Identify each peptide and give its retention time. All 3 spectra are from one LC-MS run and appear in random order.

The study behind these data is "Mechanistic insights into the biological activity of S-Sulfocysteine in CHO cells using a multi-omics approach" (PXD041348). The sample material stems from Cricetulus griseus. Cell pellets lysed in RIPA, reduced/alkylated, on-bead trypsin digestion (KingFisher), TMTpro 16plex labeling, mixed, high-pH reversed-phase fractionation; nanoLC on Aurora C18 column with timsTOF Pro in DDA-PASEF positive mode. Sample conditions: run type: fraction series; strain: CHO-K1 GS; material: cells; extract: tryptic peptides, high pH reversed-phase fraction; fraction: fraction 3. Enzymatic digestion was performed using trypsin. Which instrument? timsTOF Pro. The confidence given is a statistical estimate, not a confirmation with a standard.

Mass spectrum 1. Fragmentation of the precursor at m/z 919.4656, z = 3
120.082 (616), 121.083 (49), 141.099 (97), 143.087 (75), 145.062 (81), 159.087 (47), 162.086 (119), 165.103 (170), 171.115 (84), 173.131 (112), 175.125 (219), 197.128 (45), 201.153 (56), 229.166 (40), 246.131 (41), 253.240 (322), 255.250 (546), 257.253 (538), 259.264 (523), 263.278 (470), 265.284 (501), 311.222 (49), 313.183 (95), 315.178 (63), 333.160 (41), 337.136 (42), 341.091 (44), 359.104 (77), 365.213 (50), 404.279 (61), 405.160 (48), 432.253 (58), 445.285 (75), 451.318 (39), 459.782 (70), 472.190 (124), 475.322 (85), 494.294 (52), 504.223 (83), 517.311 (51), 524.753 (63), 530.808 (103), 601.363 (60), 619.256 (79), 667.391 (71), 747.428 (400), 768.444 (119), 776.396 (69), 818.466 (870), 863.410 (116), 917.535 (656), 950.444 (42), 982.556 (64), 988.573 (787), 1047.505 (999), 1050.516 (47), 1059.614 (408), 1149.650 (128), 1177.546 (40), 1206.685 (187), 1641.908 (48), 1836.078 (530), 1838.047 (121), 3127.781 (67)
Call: (tmtpro)-VASGQAVAAFC(cam)LTEPSSGSDAASIR
Est. probability: 99%
Fragment annotation:
* 517.311 = y5
* 776.396 = y8
* 863.410 = y9
* 950.444 = y10
* 1047.505 = y11
* 404.279 = b1
* 475.322 = b2
* 747.428 = b5
* 818.466 = b6
* 917.535 = b7
* 988.573 = b8
* 1059.614 = b9
* 1206.685 = b10
* 601.363 = b4-18
* 145.062 = internal SG
* 120.082 = immonium F
Eluted at 121.7 min

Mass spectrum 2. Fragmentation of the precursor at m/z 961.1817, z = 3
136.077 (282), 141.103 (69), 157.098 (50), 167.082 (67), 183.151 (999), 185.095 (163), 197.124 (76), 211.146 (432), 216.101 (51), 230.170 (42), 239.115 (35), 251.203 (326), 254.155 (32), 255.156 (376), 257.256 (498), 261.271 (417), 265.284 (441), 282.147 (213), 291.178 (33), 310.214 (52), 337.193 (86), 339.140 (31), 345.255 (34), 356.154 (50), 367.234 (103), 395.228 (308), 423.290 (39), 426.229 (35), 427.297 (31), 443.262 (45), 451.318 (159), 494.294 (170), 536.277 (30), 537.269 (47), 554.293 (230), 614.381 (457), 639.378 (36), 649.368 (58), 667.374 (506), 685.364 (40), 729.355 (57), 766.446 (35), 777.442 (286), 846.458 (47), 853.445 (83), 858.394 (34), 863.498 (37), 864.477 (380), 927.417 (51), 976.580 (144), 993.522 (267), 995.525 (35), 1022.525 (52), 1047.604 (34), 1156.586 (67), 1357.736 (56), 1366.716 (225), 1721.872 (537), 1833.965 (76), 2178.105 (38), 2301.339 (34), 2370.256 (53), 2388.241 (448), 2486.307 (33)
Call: (ac)-AAPLVPLSQQIPSGNPLYESYYK(tmtpro)
Est. probability: 99%
Fragment annotation:
* 451.318 = y1
* 614.381 = y2
* 777.442 = y3
* 864.477 = y4
* 993.522 = y5
* 1156.586 = y6
* 1366.716 = y8
* 1721.872 = y12
* 2178.105 = y16
* 2388.241 = y18
* 185.095 = b2
* 282.147 = b3
* 395.228 = b4
* 494.294 = b5
* 1047.604 = b10
* 846.458 = y4-18
* 2370.256 = y18-18
* 167.082 = b2-18
* 157.098 = a2
* 254.155 = a3
* 367.234 = a4
* 183.151 = internal PL-28
* 211.146 = internal PL
* 310.214 = internal PLV
* 356.154 = internal PSGN
* 554.293 = internal PLSQQ
* 667.374 = internal PLSQQI
* 136.077 = immonium Y
Eluted at 167.4 min

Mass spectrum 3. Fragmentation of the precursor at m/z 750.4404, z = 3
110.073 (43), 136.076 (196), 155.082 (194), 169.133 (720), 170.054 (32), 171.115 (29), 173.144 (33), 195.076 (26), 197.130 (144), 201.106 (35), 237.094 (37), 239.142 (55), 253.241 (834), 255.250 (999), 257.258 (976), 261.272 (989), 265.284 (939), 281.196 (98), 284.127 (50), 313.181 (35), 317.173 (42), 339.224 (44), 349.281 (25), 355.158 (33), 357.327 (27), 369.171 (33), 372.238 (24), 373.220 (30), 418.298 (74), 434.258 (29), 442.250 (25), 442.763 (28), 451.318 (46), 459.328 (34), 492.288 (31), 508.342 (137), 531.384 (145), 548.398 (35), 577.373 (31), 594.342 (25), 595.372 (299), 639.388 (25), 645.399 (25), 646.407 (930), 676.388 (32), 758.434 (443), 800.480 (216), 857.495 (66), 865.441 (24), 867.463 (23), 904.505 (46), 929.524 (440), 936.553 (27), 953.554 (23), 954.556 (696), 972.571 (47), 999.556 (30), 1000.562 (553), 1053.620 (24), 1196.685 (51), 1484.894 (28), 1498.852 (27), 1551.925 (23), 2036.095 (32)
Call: (tmtpro)-LLDPGEAPVVPVYSGK(tmtpro)
Est. probability: 99%
Fragment annotation:
* 451.318 = y1
* 508.342 = y2
* 595.372 = y3
* 758.434 = y4
* 857.495 = y5
* 954.556 = y6
* 1053.620 = y7
* 418.298 = b1
* 531.384 = b2
* 646.407 = b3
* 800.480 = b5
* 929.524 = b6
* 1000.562 = b7
* 1196.685 = b9
* 936.553 = y6-18
* 972.571 = a7
* 355.158 = internal PGEA
* 136.076 = immonium Y
Eluted at 138.0 min